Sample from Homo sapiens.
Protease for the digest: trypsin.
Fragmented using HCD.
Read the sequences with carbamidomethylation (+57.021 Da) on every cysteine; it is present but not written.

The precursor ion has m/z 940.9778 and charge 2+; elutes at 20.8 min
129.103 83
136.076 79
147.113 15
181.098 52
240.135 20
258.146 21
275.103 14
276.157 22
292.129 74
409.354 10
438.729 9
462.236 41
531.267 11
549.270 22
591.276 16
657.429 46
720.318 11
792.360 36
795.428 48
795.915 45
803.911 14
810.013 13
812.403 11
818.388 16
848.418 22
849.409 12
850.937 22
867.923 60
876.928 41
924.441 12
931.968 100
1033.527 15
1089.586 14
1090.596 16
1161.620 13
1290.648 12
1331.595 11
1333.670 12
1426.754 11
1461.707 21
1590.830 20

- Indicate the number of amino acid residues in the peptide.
  It contains 14 residues.

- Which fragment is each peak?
  y1 (147.113), y2 (276.157), y3 (462.236), y4 (591.276), y5 (720.318), y6 (848.418), y8 (1089.586), y11 (1461.707), b2 (292.129), b4 (549.270), b6 (792.360), b8 (1033.527), b9 (1161.620), b10 (1290.648), b13²⁺ (867.923), y1-H2O (129.103), y2-H2O (258.146), y13-NH3²⁺ (850.937), b2-NH3 (275.103), precursor-H2O²⁺ (931.968), imm. Y (136.076), y8+i (1090.596)

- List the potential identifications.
  YQKEQDKLKEEWEK
Match confidence: almost certain, 99%
Alternatives: nothing close

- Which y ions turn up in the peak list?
  y1, y2, y3, y4, y5, y6, y8 and y11.

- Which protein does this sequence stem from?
  LIM and calponin homology domains-containing protein 1 (LIMCH1, Q9UPQ0), residues 792 to 805.

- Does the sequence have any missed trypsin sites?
  3 altogether: after K3, K7 and K9.